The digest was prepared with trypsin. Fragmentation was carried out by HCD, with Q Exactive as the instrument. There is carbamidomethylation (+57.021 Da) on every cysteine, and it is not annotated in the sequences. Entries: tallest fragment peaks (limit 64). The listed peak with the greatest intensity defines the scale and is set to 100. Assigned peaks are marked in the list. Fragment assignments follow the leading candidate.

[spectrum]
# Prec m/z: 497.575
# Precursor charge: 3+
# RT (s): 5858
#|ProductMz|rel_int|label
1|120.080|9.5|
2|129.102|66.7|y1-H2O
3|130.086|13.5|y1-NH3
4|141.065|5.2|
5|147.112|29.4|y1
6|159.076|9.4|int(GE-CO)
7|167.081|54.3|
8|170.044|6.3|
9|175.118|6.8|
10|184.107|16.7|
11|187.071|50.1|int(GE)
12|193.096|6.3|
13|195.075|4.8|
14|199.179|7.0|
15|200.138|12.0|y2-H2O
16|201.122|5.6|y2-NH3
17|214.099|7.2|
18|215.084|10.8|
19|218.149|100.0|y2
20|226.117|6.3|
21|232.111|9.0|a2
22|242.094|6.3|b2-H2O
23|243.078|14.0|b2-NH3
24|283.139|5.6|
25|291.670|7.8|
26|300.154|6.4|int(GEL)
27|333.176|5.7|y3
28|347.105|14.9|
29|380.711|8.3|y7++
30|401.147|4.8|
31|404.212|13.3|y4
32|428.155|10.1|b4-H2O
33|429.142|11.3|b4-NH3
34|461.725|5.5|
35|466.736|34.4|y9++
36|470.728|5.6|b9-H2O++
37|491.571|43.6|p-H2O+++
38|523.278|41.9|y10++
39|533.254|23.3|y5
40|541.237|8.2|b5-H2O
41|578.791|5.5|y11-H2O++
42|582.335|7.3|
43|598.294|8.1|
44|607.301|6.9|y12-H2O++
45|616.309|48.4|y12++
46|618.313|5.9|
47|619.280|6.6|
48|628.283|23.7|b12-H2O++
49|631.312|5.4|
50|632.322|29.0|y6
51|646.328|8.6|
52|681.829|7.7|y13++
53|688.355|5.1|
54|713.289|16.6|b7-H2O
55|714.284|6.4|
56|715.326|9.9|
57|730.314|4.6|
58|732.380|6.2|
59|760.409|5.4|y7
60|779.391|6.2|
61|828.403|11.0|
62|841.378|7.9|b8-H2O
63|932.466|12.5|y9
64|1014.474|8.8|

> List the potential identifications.
#1 QMGELGDKVEADAK (0.99)

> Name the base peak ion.
The ion y2 accounts for m/z 218.149: the last 2 residues (AK), charge 1+.